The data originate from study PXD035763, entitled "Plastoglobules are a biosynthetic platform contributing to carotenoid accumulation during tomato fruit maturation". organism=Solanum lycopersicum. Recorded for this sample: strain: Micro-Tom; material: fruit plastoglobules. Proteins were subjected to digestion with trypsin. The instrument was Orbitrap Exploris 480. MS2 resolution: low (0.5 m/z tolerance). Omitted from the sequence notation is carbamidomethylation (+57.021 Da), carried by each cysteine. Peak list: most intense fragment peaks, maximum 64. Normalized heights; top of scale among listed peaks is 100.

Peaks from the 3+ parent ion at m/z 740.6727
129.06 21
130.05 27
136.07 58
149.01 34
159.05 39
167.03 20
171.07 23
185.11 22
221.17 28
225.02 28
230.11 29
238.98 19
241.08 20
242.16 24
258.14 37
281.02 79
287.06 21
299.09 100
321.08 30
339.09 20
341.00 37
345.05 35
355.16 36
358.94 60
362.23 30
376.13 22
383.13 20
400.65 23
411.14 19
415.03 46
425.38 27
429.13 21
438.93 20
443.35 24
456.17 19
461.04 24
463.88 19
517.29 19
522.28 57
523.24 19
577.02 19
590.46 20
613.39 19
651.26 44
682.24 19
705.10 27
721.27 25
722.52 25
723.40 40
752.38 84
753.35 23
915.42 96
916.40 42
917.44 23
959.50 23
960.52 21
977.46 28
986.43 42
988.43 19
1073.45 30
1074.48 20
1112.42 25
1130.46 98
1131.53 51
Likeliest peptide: WASTAFGAGAGLGSAYTECSQK - confident, 99%
Modified residues: only the fixed ones
Calculated monoisotopic mass: 2218.9953 Da
Mass error: +0.4 ppm
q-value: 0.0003
Source protein: MICOS complex subunit MIC10 (A0A3Q7IVD4)
Neutral mass: 2218.996 Da
Residues the ladder does not order: W1-A2, T4-A5, F6-G7, A8-G11, S20-K22
Fragment assignments: y3 362.23 | y4 522.28 | y5 651.26 | y6 752.38 | y7 915.42 | y8 986.43 | y9 1073.45 | y10 1130.46 | b2 258.14 | b3 345.05 | b5 517.29 | b7 721.27 | b11 977.46 | y11-H2O^2+ 613.39 | b11-H2O 959.50 | a2 230.11 | imm. Y 136.07 | imm. W 159.05 | y4 M+1 523.24 | y6 M+1 753.35 | y7 M+1 916.40 | y9 M+1 1074.48 | y10 M+1 1131.53